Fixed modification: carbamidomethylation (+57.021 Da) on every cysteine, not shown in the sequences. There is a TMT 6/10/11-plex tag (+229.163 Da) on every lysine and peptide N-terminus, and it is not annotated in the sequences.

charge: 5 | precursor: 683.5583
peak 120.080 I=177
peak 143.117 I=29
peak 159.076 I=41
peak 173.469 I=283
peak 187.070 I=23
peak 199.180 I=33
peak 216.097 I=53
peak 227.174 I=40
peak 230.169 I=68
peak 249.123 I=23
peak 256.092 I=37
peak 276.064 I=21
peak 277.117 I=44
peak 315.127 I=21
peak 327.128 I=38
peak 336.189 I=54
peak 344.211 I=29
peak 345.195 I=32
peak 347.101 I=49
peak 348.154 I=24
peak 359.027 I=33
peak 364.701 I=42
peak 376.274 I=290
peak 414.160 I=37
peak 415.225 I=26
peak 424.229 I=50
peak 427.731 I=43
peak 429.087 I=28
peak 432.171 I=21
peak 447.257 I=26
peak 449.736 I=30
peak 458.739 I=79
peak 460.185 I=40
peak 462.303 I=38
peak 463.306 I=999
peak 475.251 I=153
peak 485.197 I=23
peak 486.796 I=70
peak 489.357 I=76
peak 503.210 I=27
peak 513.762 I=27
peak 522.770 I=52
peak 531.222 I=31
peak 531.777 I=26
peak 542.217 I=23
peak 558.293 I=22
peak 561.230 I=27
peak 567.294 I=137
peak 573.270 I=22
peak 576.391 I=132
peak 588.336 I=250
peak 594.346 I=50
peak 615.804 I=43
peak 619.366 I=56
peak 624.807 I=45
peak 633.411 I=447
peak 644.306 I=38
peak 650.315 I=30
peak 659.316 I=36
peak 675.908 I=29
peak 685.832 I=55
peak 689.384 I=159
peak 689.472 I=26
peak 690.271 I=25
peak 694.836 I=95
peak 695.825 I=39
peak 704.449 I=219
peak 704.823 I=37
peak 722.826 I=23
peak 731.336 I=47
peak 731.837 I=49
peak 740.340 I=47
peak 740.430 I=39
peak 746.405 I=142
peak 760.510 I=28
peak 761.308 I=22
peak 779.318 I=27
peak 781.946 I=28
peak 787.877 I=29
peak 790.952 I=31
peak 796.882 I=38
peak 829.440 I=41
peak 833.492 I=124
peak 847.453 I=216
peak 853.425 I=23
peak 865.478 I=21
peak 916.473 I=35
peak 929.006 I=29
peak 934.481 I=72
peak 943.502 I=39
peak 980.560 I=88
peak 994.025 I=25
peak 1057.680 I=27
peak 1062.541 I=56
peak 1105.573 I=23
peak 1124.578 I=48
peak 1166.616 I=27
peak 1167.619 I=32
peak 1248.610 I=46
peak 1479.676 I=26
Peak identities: 463.306 -> y2+, 633.411 -> y4+, 376.274 -> y1+, 588.336 -> b3+, 704.449 -> y5+, 847.453 -> b6+, 120.080 -> imm. F, 689.384 -> b4+, 475.251 -> b2+, 746.405 -> b5+, 576.391 -> y3+, 833.492 -> y6+, 980.560 -> y7+, 934.481 -> b7+, 230.169 -> intact tag, 1062.541 -> b8+, 216.097 -> int. SQ, 347.101 -> int. ADC, 1248.610 -> b10+, 277.117 -> int. EF, 829.440 -> b6-H2O+, 159.076 -> int. TG, 227.174 -> int. IL, 460.185 -> int. DCAI, 916.473 -> b7-H2O+, 199.180 -> int. IL-CO, 1167.619 -> y21-H2O++, 344.211 -> b1+, 1166.616 -> y9+, 447.257 -> a2+, 1479.676 -> b12+, 348.154 -> int. FEA, 187.070 -> int. AD, 249.123 -> int. EF-CO, 276.064 -> int. DC, 315.127 -> int. QAD
Peptide: NMITGTSQADCAILIIASGTGEFEAGISK (very strong)
Modified residues: only the fixed ones
Chemical formula: C141[13C]8H247N35[15N]2O49S2
Calculated monoisotopic mass: 3412.7624 Da
Error: -2.1 ppm
Cleavages seen: 18 of 28
Taxon: Chaetomium thermophilum
Observed mass: 3412.755 Da
Order not fixed by the main ion series: A9-D10, C11-A12, I13-T20, G21-E22

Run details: The sample was sourced from Thermochaetoides thermophila. Sample details: strain: CGMCC 3.17990; material: mycelium; medium: CCM medium; time: 3 days growth; temperature: 30, 50 and 55 °C mixed in one TMT set; fraction: 8. Digested with trypsin. Instrument and fragmentation method: Q Exactive Plus, HCD.